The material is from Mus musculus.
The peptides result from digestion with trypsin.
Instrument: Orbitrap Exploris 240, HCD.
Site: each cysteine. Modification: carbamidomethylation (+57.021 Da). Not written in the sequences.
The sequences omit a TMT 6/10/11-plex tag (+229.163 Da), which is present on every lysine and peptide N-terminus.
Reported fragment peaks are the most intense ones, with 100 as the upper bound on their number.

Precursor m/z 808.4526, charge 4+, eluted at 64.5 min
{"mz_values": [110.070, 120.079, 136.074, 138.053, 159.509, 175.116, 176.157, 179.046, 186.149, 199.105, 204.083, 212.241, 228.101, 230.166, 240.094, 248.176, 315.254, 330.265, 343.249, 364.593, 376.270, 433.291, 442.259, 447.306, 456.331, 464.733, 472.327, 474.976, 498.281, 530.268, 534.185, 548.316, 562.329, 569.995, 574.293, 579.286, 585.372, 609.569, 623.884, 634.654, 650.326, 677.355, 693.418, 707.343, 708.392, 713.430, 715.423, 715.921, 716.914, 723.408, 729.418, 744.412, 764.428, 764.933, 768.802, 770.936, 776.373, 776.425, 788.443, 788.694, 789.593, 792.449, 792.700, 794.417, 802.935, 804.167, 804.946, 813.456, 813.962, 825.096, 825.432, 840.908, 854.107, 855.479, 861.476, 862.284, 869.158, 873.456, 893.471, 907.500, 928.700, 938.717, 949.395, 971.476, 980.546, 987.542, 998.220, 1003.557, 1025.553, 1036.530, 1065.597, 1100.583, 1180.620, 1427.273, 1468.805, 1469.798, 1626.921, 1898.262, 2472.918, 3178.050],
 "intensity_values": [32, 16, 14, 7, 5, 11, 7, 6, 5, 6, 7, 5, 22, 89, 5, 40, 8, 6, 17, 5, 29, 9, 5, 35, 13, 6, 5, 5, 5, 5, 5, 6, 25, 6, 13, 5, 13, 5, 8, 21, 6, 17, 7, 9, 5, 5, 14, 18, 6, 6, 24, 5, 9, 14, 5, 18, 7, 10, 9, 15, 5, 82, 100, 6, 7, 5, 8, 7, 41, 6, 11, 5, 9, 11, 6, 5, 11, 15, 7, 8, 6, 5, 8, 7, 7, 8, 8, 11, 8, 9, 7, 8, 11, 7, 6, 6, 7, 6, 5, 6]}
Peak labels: y1 = 376.270, y2 = 447.306, y3 = 562.329, y4 = 677.355, y5 = 776.425, y7^2 = 623.884, y9^2 = 716.914, y11 = 1626.921, y11^2 = 813.962, b1 = 343.249, b2 = 456.331, b3 = 585.372, b4 = 713.430, b5 = 873.456, b7 = 1100.583, b8^2 = 729.418, b9^2 = 802.935, b9-NH3^2 = 794.417, a1 = 315.254, precursor-CH4SO^4 = 792.449, intact tag = 230.166, precursor-CH4SO^4+i = 792.700
Leading candidate: IIEQCLNKM(ox)PPGEIKVDDAK 99%
Monoisotopic mass: 3229.8226 Da
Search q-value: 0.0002
Order not fixed by the main ion series: L6-N7, G12-E13, I14-K15